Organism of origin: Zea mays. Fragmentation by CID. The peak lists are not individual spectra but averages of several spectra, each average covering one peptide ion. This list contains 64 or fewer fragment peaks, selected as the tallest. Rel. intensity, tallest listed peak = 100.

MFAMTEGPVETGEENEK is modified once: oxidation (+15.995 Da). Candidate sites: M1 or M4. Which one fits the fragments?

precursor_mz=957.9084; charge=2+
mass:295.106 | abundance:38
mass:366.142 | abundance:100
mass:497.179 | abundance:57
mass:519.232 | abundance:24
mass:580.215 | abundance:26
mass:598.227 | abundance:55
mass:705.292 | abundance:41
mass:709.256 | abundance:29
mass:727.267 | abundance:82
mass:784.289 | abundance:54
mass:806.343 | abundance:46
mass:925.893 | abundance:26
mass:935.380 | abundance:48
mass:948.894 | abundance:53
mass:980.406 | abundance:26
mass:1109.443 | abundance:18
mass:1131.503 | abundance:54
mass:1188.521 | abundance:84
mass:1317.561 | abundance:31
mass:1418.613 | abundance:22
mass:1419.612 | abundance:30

M1 carries the modification: M[Oxidation]FAMTEGPVETGEENEK. When tested against b_2 at 295.106 and b_3 at 366.142, the placement at M1 holds and the placement at M4 does not.

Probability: 99%
Fragment annotation: b_2 (295.106), b_3 (366.142), b_4 (497.179), y_4 (519.232), b_5-H2O (580.215), b_5 (598.227), y_6 (705.292), b_6-H2O (709.256), b_6 (727.267), b_7 (784.289), y_7 (806.343), precursor-CH4SO 2+ (925.893), y_8 (935.380), precursor-H2O 2+ (948.894), b_9 (980.406), b_10 (1109.443), y_10 (1131.503), y_11 (1188.521), y_12 (1317.561), y_13 (1418.613), y_13 isotope (1419.612)